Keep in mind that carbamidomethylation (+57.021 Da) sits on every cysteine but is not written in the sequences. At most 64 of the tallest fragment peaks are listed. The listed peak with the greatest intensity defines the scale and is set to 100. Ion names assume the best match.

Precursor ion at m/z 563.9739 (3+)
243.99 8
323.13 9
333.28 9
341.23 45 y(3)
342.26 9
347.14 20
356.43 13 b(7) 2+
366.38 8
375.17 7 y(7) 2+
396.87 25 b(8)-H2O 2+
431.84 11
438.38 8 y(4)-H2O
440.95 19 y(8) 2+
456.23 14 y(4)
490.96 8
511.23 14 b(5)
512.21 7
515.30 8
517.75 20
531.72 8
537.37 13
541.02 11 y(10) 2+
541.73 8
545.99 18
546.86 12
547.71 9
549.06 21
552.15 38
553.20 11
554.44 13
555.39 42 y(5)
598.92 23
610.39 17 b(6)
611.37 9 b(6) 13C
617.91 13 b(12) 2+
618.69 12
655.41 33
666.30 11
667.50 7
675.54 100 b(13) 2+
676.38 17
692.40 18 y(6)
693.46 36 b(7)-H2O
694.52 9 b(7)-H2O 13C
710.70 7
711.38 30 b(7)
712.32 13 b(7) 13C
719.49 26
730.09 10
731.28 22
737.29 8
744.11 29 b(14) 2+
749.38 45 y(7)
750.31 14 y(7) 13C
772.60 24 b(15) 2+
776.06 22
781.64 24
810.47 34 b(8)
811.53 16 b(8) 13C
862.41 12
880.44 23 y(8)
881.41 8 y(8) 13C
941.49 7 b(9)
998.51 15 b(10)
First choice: SRAPVVTVMGHVDHGK
Confidence: 99%
Modifications: none; Molecular formula: C72H120N24O21S; Calculated monoisotopic mass: 1688.8781 Da; Error: +12.9 ppm; Intensity explained: 57%; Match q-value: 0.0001; Stretches of unproven order: S1-V5

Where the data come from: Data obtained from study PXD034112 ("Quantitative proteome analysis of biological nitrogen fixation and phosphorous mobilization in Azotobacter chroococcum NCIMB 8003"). Conditions of this sample: organism: Azotobacter chroococcum; strain: NCIMB 8003; material: cells. Proteolysis was carried out with trypsin. Precursors were fragmented using CID; instrument: Orbitrap Fusion. The fragment scans are low resolution (about ±0.5 m/z).